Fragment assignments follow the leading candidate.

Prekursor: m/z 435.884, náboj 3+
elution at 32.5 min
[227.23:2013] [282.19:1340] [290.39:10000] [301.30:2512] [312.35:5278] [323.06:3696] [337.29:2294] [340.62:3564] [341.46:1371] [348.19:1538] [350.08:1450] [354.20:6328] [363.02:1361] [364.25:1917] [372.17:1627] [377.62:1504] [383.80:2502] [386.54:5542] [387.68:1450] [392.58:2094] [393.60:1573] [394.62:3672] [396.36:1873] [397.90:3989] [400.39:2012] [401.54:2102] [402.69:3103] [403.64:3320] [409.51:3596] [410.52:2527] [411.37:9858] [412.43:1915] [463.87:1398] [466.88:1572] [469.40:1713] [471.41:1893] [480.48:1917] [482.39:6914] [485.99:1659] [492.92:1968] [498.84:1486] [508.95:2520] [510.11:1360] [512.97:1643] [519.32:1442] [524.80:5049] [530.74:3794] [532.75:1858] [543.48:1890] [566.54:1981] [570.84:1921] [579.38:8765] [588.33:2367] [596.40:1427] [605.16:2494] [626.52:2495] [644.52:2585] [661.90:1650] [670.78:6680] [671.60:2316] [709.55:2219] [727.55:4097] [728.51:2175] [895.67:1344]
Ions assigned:
  290.39 y5++
  312.35 y2
  340.62 y6++
  354.20 y9+++
  364.25 b6++
  411.37 y3
  412.43 y3 iso1
  482.39 y4
  530.74 y9++
  566.54 b10++
  579.38 y5
  626.52 b5
  727.55 b6
  728.51 b6 iso1
  895.67 b8
Top candidate: MDHLETPAVHR
Chance of being right: 99%
Modifications: none
Molecular formula: C55H88N18O17S
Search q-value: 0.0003
Observed mass: 1304.630 Da
Order not fixed by the main ion series: M1-D2, H3-E5

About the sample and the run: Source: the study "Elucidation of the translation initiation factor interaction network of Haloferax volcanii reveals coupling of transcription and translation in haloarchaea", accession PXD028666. The sample was prepared from Haloferax volcanii. Conditions of this sample: material: cytoplasmic extract, nickel affinity eluate; extract: His6-tag co-affinity isolation, tryptic digest. The peptides result from digestion with trypsin. Peptides were fragmented with CID and the spectra were recorded on LTQ Orbitrap Velos. MS2 resolution: low (0.5 m/z tolerance).